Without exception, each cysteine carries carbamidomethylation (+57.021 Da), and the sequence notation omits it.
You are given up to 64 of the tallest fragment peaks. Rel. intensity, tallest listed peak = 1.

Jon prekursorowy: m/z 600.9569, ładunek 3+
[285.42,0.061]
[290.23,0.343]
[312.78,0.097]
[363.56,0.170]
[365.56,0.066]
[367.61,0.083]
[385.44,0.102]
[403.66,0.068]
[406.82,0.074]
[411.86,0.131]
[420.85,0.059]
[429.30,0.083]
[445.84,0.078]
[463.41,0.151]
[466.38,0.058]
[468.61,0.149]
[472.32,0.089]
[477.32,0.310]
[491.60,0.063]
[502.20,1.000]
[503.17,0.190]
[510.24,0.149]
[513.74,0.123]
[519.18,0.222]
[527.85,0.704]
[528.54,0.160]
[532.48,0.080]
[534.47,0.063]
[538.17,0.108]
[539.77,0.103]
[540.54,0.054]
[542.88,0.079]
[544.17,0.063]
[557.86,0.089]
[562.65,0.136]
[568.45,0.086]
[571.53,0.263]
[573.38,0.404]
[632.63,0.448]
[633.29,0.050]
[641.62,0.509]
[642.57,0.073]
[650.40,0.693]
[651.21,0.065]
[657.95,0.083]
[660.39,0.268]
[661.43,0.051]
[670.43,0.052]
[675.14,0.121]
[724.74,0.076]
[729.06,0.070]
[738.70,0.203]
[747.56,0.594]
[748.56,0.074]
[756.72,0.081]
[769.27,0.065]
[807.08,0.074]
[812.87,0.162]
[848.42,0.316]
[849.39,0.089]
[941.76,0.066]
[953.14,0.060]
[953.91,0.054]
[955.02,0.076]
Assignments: 502.20 (y4); 527.85 (b10^2); 650.40 (b13^2); 747.56 (y7 or b15-H2O^2); 641.62 (b13-H2O^2); 573.38 (y5); 290.23 (y2); 848.42 (y8); 477.32 (b9^2); 660.39 (y6); 571.53 (b11^2); 503.17 (y4 M+1); 363.56 (b7^2); 411.86 (b8-H2O^2); 472.32 (y9-H2O^2); 849.39 (y8 M+1); 756.72 (b15^2); 420.85 (b8^2); 661.43 (y6 M+1)
Possible peptides:
* TGRPQGQDLTSSAPDDR [99%]
Error: +5.0 ppm | Intensity explained: 58% | Species: Bos taurus

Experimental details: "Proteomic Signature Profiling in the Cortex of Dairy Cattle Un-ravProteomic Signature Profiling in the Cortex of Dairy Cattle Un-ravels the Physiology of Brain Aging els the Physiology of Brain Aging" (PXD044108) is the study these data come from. This sample is of Bos taurus origin. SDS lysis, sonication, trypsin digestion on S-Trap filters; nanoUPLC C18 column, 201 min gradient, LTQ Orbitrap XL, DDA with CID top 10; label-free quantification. The sample: material: brain cortex; health: healthy; treatment: aged (16-24 years). The digesting enzyme was trypsin. The spectra were recorded with CID fragmentation. The fragment scans are low resolution (about ±0.5 m/z).